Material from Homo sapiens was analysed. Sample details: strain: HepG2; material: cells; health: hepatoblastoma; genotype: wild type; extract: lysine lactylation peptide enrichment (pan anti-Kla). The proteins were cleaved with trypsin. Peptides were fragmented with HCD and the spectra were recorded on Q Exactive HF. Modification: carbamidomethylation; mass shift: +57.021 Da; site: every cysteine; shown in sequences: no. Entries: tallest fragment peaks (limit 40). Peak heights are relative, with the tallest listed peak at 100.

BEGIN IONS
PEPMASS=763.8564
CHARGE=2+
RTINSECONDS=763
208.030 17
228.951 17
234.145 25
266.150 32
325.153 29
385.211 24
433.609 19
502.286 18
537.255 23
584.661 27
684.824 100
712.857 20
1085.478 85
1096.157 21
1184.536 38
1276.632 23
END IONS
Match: ASPSVTCK(lac)SSSESK
Confidence in the match: 35%
Competing matches: none of these, 65%
Identified fragments:
- 234.145: y2+
- 325.153: b4-H2O+
- 385.211: int. PSVT
- 537.255: y5+
- 684.824: y12++
- 1085.478: y9+
- 1184.536: y10+